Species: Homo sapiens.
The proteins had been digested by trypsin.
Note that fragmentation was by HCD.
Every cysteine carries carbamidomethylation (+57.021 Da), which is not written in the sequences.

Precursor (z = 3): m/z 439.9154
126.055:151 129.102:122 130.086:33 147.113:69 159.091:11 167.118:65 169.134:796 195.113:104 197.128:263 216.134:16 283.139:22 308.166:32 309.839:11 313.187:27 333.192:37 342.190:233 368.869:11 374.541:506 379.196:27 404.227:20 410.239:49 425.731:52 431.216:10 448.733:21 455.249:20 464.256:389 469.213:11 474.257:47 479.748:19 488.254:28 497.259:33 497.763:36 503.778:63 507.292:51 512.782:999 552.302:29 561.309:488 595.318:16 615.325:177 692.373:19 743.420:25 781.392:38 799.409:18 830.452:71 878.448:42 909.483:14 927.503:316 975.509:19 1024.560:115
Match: PVPPPSKPNAWK (firm, 99%)
Mods: none
Formula: C63H96N16O15
Theoretical neutral mass: 1316.7241 Da
Mass error: +0.2 ppm
Share of listed intensity explained: 90%
Backbone bonds with an ion: 9 of 11
Protein match: Vasculin-like protein 1 (GPBP1L1, Q9HC44)
Protein positions: 242-253
Taxon: Homo sapiens
Residues the ladder does not order: P1-V2, P8-N9
Interpreted peaks: y9++ 512.782; a2 169.134; y10+++ 374.541; y10++ 561.309; y8++ 464.256; y8 927.503; b2 197.128; y9+++ 342.190; y5 615.325; y1-H2O 129.102; y9 1024.560; internal PP 195.113; y7 830.452; y1 147.113; internal PP-CO 167.118; y9-H2O++ 503.778; internal PPPSK 507.292; internal PPSK 410.239; y2 333.192; y1-NH3 130.086; y5++ 308.166; y10-H2O++ 552.302; internal PPPS 379.196; internal PSK 313.187; y6 743.420; internal PNA 283.139; y3 404.227; y8-H2O++ 455.249; internal SK 216.134; internal PSKPNA 595.318; immonium W 159.091